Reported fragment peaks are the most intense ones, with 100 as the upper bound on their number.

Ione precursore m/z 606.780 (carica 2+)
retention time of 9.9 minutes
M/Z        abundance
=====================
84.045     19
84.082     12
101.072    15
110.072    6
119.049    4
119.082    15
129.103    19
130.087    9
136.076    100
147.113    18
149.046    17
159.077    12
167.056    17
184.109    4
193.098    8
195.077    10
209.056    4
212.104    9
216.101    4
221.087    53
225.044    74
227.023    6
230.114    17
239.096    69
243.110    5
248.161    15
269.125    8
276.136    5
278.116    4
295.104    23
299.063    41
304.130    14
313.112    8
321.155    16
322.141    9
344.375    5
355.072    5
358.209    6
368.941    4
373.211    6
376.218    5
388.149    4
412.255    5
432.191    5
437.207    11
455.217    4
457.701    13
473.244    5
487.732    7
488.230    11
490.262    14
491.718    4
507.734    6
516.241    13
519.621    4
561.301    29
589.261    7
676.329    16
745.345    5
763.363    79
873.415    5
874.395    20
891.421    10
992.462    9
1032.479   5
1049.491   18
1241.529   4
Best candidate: YGTQSDANQTK
Reliability: near certain, 99%
Calculated mass: 1211.5418 Da; Bond coverage: 10 of 10; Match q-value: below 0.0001; Species: Gibberella zeae; Residues the ladder does not order: none
Labelled peaks:
m/z 147.11: y1
m/z 248.16: y2
m/z 376.22: y3
m/z 490.26: y4
m/z 561.30: y5
m/z 676.33: y6
m/z 763.36: y7
m/z 891.42: y8
m/z 992.46: y9
m/z 1049.49: y10
m/z 322.14: b3
m/z 129.10: y1-H2O
m/z 130.09: y1-NH3
m/z 358.21: y3-H2O
m/z 745.35: y7-H2O
m/z 873.42: y8-H2O
m/z 874.40: y8-NH3
m/z 437.21: y8-H2O(2+)
m/z 487.73: y9-H2O(2+)
m/z 516.24: y10-H2O(2+)
m/z 304.13: b3-H2O
m/z 432.19: b4-H2O
m/z 193.10: a2
m/z 159.08: internal GT
m/z 212.10: internal TQ-H2O
m/z 230.11: internal TQ
m/z 243.11: internal NQ
m/z 388.15: internal SDAN
m/z 84.05: imm Q-NH3
m/z 84.08: imm K-NH3
m/z 101.07: imm Q
m/z 136.08: imm Y

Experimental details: Sample origin: Fusarium graminearum. The protease used was trypsin. Analysis was carried out on Q Exactive.